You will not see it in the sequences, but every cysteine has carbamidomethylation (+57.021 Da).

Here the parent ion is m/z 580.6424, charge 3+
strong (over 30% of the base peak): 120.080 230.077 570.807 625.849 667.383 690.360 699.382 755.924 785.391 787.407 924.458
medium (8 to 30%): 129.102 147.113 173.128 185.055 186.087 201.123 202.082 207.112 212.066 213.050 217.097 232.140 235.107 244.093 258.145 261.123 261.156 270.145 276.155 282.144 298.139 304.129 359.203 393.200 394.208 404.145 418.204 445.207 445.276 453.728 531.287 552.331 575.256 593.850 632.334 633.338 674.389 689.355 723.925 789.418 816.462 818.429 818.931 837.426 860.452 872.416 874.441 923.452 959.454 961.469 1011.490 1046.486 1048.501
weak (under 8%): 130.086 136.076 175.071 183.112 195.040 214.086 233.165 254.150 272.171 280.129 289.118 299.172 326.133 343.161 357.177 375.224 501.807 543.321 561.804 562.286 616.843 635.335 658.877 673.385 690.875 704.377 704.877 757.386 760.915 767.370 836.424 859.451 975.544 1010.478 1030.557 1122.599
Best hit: DNIFM[Oxidation]TFRPVKVEK
Certainty: 0.99
Calculated mass: 1738.9076 Da
Precursor error: -1.3 ppm
Intensity explained: 36%
Backbone bonds with an ion: 8 of 13
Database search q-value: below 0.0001
Observed mass: 1738.905 Da
Order not fixed by the main ion series: D1-N2, F7-K11
Identified fragments: 120.080 -> F immonium | 129.102 -> y1-H2O | 130.086 -> y1-NH3 | 147.113 -> y1 | 202.082 -> a2 | 212.066 -> b2-H2O | 213.050 -> b2-NH3 | 230.077 -> b2 | 258.145 -> y2-H2O | 276.155 -> y2 | 326.133 -> b3-NH3 | 343.161 -> b3 | 375.224 -> y3 | 501.807 -> y8++ | 543.321 -> y9-H2O++ | 552.331 -> y9++ | 593.850 -> y10-CH4SO++ | 616.843 -> y10-H2O++ | 625.849 -> y10++ | 667.383 -> y11-CH4SO++ | 690.875 -> y11-NH3++ | 699.382 -> y11++ | 723.925 -> y12-CH4SO++ | 755.924 -> y12++
Likely interfering peptide: FSSFGTLADGR (2+, m/z 579.28): 232.140 -> y2 | 235.107 -> b2 | 418.204 -> y4 | 531.287 -> y5 | 632.334 -> y6 | 689.355 -> y7 | 836.424 -> y8 | 923.452 -> y9

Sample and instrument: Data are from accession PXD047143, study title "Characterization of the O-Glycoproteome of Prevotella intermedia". The sample material stems from Prevotella intermedia ATCC 25611 = DSM 20706. The sample was digested using trypsin. Measured on Orbitrap Fusion Lumos.